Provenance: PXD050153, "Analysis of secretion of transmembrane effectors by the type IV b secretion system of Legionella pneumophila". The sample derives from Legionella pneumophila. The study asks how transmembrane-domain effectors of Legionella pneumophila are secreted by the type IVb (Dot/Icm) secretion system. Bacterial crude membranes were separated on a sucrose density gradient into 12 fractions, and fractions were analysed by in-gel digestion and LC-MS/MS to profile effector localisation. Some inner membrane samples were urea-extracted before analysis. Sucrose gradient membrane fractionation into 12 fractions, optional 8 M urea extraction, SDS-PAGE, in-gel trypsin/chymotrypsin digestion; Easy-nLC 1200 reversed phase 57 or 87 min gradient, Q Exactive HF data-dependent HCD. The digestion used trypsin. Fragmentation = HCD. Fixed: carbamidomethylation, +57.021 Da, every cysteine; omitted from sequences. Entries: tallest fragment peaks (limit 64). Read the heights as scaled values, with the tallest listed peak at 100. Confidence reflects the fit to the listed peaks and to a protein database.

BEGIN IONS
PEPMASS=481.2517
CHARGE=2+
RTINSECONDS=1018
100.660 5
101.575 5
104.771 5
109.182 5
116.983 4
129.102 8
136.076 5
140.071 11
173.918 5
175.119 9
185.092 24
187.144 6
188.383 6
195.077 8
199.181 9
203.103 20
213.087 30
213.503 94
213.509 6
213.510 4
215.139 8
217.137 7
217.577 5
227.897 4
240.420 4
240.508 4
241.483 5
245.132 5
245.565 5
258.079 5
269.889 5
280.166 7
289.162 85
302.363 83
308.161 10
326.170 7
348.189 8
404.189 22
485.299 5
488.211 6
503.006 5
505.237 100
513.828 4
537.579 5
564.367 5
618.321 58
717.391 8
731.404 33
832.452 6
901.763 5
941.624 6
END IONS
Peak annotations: 175.12 y1 +R, 289.16 y2 +N, 404.19 y3 +D, 505.24 y4 +T, 618.32 y5 +L, 731.40 y6 +L, 832.45 y7 +T, 488.21 y4-NH3, 213.09 b2-H2O, 326.17 b3-H2O, 203.10 a2, 187.14 internal TL-CO, 215.14 internal TL
Peptide call: ETLLTDNR
Confidence: 99%
Modifications: none; Formula: C39H68N12O16; Calculated mass: 960.4876 Da; Cleavages seen: 7 of 7; Precursor neutral mass: 960.489 Da